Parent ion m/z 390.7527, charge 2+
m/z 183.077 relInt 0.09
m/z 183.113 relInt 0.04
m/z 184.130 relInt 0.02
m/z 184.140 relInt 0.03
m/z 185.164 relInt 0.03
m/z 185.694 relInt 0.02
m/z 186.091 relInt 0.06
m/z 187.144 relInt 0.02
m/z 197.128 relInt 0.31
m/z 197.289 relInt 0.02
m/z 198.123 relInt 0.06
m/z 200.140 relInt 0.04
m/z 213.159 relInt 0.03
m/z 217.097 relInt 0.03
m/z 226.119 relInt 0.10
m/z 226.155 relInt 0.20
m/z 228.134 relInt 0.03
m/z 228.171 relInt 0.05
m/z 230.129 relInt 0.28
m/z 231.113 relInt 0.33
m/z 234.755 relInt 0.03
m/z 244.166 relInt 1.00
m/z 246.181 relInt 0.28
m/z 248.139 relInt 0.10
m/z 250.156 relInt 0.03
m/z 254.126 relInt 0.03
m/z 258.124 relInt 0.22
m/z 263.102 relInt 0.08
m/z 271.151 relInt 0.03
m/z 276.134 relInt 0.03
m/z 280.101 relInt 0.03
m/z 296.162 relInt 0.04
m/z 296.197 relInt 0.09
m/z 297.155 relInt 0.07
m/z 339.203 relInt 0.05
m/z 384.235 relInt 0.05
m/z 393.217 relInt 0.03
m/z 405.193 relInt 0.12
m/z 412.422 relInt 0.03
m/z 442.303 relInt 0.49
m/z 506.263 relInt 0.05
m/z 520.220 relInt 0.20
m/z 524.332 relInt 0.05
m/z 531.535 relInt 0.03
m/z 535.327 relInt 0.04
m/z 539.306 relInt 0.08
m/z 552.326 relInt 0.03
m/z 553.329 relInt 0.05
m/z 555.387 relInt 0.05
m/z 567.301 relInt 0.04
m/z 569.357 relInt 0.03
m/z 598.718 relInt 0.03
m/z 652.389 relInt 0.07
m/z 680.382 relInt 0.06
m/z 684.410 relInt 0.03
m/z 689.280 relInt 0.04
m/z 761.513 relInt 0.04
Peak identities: none
Top candidate: unknown
Neutral mass: 779.491 Da

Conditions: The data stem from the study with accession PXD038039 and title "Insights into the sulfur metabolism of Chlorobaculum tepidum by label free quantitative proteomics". Sample from Chlorobaculum tepidum TLS. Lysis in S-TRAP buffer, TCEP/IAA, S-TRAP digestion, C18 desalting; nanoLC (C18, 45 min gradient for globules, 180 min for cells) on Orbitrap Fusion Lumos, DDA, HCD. Sample details: material: whole cell lysate; time: 40 hours post incubation. The digestion used trypsin. Note that fragmentation was by HCD.